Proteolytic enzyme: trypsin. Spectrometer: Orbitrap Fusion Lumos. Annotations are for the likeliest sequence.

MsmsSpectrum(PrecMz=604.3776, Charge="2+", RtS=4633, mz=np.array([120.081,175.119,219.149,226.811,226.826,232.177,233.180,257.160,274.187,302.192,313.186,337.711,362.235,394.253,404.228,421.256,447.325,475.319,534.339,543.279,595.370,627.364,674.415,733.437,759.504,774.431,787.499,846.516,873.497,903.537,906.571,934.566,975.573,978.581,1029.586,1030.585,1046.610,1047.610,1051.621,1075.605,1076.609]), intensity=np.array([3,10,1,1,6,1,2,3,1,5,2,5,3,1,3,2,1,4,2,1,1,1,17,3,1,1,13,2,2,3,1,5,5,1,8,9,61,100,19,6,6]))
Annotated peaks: 120.081 -> imm(F); 175.119 -> y1; 257.160 -> y2-NH3; 274.187 -> y2; 313.186 -> internal IQA; 362.235 -> b1; 404.228 -> y3-NH3; 421.256 -> y3; 447.325 -> a2; 475.319 -> b2; 534.339 -> y4; 595.370 -> precursor-H2O++; 674.415 -> b4; 733.437 -> y6; 759.504 -> a5; 787.499 -> b5; 846.516 -> y7; 906.571 -> a6; 934.566 -> b6
Match: [+304.2071]-GIQALFVR
Estimated probability: 99%
Mass error: -0.2 ppm
Matched intensity: 24%
Cleavages seen: 6 of 7